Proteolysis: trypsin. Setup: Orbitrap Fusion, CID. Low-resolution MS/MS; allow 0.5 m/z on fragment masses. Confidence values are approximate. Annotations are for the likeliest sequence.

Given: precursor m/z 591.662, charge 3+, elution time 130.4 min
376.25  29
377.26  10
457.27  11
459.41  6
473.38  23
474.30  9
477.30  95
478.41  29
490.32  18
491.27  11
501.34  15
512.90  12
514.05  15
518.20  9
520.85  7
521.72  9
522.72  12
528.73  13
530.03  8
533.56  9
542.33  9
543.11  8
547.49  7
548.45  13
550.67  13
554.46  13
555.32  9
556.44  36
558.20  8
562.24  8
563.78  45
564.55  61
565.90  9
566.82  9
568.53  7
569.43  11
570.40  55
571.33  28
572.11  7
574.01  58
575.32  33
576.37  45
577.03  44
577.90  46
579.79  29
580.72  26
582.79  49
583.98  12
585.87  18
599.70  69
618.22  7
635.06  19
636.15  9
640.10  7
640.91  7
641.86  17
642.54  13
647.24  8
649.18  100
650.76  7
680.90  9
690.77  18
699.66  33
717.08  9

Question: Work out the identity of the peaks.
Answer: 376.25 y1 +K(tmt), 477.30 y2 +T, 576.37 y3 +V, 647.24 y4 +A, 528.73 y7++ +DM(ox)M(ox), 457.27 b2 +(tmt)-LN, 570.40 b3 +I, 490.32 b6++ +FDM(ox), 563.78 b7++ +M(ox), 599.70 b8++ +A, 649.18 b9++ +V, 699.66 b10++ +T, 542.33 a3, 377.26 y1 13C, 478.41 y2 13C

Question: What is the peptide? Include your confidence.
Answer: (tmt)-LNIFDM(ox)M(ox)AVTK(tmt)
Estimated probability: 99%